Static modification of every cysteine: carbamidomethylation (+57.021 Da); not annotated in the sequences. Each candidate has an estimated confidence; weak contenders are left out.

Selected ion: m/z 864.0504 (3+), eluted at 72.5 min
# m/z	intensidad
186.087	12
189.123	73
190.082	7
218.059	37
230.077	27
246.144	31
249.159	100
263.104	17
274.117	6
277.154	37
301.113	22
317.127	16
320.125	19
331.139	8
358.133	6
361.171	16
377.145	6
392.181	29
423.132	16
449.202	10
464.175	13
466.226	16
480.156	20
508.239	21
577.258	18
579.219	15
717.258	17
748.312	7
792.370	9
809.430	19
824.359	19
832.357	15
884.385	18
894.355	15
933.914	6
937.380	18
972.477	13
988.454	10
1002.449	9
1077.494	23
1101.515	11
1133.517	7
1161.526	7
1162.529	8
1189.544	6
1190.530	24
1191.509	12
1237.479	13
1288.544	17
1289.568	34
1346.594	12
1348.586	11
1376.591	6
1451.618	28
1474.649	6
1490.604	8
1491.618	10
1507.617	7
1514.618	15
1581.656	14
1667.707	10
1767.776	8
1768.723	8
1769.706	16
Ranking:
#1 YLDGQGMEYGQDRPGVVGCFDGGL [0.99]
Mods: only the fixed ones
Chemical formula: C111H164N30O38S2
Matched intensity: 49%
Bonds covered: 11 of 23
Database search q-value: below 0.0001
Protein: DUF7907 domain-containing protein (SMACR_09233, A0A8S8ZDT7)
Location: 236-259
Taxon: Sordaria macrospora
Residues whose order the peaks leave open: Y1-L2, G6-R13, P14-G15, V17-C19, G23-L24
Matched peaks: 249.159 a2 | 189.123 y2 | 277.154 b2 | 246.144 y3 | 392.181 b3 | 230.077 int DGG | 1077.494 y11 | 301.113 int DGQ | 508.239 y5 | 480.156 int GCFD | 320.125 int FDG | 824.359 y8 | 577.258 b5 | 423.132 int CFD | 317.127 int QGM | 361.171 y4 | 464.175 int YGQD | 1667.707 b15 | 449.202 b4 | 358.133 int DGQG | 377.145 int FDGG

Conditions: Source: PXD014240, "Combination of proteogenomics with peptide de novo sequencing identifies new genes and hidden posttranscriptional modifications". This sample is of Sordaria macrospora origin. Proteolysis: trypsin.